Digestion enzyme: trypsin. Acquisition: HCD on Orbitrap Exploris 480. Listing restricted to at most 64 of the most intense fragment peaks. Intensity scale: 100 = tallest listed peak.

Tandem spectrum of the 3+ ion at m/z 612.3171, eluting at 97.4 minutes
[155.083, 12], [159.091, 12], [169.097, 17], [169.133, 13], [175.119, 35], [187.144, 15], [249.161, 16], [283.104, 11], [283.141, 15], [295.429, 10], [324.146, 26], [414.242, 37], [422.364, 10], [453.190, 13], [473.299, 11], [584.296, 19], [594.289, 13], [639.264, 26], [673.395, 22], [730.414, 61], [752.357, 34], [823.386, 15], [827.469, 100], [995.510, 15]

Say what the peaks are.
* 155.08 = int(PG)
* 159.09 = immonium W
* 175.12 = y1
* 283.14 = int(GQP)
* 324.15 = b2
* 414.24 = y9 2+
* 453.19 = b3
* 639.26 = b4
* 673.40 = y7
* 730.41 = y8
* 752.36 = b5
* 823.39 = b6
* 827.47 = y9
* 995.51 = y11-NH3

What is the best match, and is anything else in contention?
  HWEWLAGQPGGASVALR | 99%

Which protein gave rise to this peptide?
DUF2239 family protein (Rmet_1569, Q1LN24), residues 109 to 125.

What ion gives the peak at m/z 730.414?
Assignment for m/z 730.414: y8, i.e. the last 8 residues (GGASVALR), charge 1+.

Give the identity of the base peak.
The signal at m/z 827.469 corresponds to y9, namely the last 9 residues (PGGASVALR), charge 1+.

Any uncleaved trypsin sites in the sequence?
No missed sites.